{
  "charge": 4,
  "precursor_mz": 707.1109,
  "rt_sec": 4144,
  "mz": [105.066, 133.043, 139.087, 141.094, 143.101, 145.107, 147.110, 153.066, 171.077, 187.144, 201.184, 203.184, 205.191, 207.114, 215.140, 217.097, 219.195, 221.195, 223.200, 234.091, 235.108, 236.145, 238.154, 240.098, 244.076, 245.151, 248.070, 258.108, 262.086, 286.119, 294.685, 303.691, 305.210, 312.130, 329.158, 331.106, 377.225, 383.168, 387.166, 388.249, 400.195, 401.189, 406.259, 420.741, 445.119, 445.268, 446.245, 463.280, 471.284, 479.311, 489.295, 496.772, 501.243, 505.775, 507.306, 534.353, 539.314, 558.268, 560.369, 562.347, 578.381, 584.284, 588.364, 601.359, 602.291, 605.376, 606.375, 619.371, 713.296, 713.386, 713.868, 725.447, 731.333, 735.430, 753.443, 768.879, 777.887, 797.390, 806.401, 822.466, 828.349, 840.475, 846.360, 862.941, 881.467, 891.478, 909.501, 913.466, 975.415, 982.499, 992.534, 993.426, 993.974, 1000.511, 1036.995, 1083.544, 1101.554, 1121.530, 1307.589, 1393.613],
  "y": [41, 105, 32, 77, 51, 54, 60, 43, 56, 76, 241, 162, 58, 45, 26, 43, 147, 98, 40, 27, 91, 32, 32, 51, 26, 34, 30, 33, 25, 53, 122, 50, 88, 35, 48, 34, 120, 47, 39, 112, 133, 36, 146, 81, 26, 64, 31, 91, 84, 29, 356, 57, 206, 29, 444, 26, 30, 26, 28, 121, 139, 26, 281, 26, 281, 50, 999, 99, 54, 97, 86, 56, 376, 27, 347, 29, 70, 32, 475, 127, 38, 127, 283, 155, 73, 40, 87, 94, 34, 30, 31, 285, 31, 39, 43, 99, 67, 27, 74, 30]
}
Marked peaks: b3 at 606.375; y12++ at 806.401; b2 at 507.306; y7 at 731.333; b2-H2O at 489.295; b4 at 753.443; y9 at 993.426; y8 at 846.360; y6 at 602.291; b3-H2O at 588.364; y5 at 501.243; y13++ at 862.941; b1 at 406.259; a3 at 578.381; y4 at 400.195; b5-H2O at 822.466; b5 at 840.475; int EK[iTRAQ8plex] at 562.347; immonium C(cam) at 133.043; b7-H2O at 1083.544; int GEK[iTRAQ8plex] at 619.371; y14++ at 913.466; int FS at 235.108; whole tag at 305.210; int TL-CO at 187.144; y11++ at 777.887; b7 at 1101.554; a4 at 725.447; y3 at 329.158; y4-NH3 at 383.168; int FS-CO at 207.114; y16++ at 1036.995; int FS-H2O at 217.097; b6 at 1000.511; y8-H2O at 828.349; y3-NH3 at 312.130; y9-H2O at 975.415; y12-H2O++ at 797.390; b6-H2O at 982.499; int SC[Carbamidomethyl] at 248.070; a2 at 479.311; y11-H2O++ at 768.879; int C[Carbamidomethyl]T-CO at 234.091; b4-H2O at 735.430; y6-H2O at 584.284; int TL at 215.140; int EK[iTRAQ8plex]-CO at 534.353; int C[Carbamidomethyl]T-H2O at 244.076; int GEK[iTRAQ8plex]-H2O at 601.359; int C[Carbamidomethyl]T at 262.086
Proposed peptide: [iTRAQ8plex]-TTVFSC[Carbamidomethyl]TLGEK[iTRAQ8plex]FDETTAD[Dehydrated]GR (85%)
Molecular formula: C108[13C]14H193N31[15N]2O41S | Cleavages seen: 16 of 19 | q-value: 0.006 | Source protein: Fatty acid-binding protein 5 (Fabp5, P55053) | Location: 62-81 | Neutral mass: 2824.414 Da

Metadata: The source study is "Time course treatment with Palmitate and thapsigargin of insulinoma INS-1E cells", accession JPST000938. The specimen is from Rattus rattus. Recorded for this sample: material: INS-1E insulinoma cells; strain: INS-1E. The protein sample was treated with trypsin for digestion. The mass spectrometer used was LTQ Orbitrap Velos, with HCD as the fragmentation method.